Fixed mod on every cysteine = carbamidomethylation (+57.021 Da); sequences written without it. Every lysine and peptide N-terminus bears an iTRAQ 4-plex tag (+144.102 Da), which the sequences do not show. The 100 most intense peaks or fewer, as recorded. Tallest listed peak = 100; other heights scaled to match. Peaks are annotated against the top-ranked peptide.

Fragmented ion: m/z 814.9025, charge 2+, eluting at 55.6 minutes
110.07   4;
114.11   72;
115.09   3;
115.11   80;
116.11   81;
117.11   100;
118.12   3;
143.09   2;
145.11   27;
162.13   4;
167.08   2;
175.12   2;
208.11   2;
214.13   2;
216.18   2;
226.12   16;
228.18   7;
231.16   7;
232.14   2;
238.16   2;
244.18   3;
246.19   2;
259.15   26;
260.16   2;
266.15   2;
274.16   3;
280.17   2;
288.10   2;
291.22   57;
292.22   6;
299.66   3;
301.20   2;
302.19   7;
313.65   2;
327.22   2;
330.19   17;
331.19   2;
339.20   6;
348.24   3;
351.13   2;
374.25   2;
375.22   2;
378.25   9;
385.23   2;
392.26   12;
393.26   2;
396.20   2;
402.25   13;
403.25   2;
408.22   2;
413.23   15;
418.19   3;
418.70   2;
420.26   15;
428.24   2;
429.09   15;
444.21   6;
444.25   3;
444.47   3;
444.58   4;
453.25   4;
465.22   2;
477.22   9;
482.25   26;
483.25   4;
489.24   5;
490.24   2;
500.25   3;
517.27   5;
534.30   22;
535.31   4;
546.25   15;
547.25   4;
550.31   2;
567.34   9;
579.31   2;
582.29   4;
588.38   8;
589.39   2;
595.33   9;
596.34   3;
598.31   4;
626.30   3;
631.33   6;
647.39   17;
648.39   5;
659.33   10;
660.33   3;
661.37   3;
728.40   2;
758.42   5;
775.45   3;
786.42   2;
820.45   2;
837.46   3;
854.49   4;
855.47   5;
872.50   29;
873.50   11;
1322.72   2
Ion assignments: y1 (291.22); y2 (420.26); y3 (534.30); y4 (647.39); y5 (775.45); y6 (872.50); b1 (259.15); b2 (330.19); b3 (477.22); y2-H2O (402.25); y3-NH3 (517.27); y5-NH3 (758.42); y6-H2O (854.49); y6-NH3 (855.47); y6-NH3 2+ (428.24); b3-CH4SO (413.23); b4-H3PO4 (546.25); b5-H3PO4 (659.33); a1 (231.16); a2 (302.19); int PQ (226.12); int LPQ (339.20); int PQLN (453.25); int PQLNE (582.29); tag ion (145.11); reporter ion (114.11); reporter ion (115.11); reporter ion (116.11); reporter ion (117.11); reporter ion isotope (118.12); b1 isotope (260.16); y1 isotope (292.22); b2 isotope (331.19); y2-H2O isotope (403.25); y3 isotope (535.31); b4-H3PO4 isotope (547.25); y4 isotope (648.39); b5-H3PO4 isotope (660.33); y6 isotope (873.50)
Possible sequences:
1. NAM[Oxidation]S[Phospho]LPQLNEK, near certain, 99%
Modified residues: oxidation on M3 and phosphorylation on S4
Monoisotopic mass: 1627.7884 Da
Precursor mass error: +1.2 ppm
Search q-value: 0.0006
Protein match: Cdc42 effector protein 4 (CDC42EP4, Q9H3Q1)
Residues the ladder does not order: S4-L5

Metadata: The sample under study is from Homo sapiens. Recorded for this sample: strain: HCT116; material: cells; extract: IMAC phosphopeptide enrichment; itraq mix: metastatic clone (116, 117) and non-metastatic parent clone (114, 115). The digestion used trypsin. Recorded on LTQ Orbitrap Velos.